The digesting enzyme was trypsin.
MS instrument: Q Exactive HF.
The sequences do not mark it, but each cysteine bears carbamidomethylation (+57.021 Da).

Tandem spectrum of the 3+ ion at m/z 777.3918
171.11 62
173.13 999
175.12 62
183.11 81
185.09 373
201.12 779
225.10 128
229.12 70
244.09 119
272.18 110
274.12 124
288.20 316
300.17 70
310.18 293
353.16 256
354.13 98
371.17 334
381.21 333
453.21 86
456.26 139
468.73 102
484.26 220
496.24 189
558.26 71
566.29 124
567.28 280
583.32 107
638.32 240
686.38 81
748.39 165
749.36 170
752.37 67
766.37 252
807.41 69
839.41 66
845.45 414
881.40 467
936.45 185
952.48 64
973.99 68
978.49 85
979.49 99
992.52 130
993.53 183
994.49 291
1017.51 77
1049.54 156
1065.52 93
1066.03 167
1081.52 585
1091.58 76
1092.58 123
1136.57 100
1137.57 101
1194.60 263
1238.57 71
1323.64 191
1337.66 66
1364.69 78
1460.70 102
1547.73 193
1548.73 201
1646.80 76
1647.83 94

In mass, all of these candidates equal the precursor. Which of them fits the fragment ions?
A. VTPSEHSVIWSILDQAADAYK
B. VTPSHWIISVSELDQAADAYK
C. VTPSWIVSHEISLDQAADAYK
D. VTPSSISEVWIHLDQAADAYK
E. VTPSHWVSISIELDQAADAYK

Choice C, VTPSWIVSHEISLDQAADAYK.

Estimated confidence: 99%
Peak assignments: 173.13 [a2]; 183.11 [b2-H2O]; 185.09 [int PS]; 201.12 [b2]; 225.10 [int SH]; 229.12 [int LD]; 244.09 [int DQ]; 272.18 [int WI-CO]; 274.12 [int SW]; 300.17 [int WI]; 310.18 [y2]; 353.16 [int PSW-H2O]; 371.17 [int PSW]; 381.21 [y3]; 453.21 [int VSHE]; 484.26 [int PSWI]; 496.24 [y4]; 567.28 [y5]; 583.32 [int PSWIV]; 638.32 [y6]; 766.37 [y7]; 881.40 [y8]; 1081.52 [y10]; 1136.57 [b10]; 1137.57 [b10 iso1]; 1194.60 [y11]; 1323.64 [y12]; 1460.70 [y13]; 1547.73 [y14]; 1548.73 [y14 iso1]; 1646.80 [y15]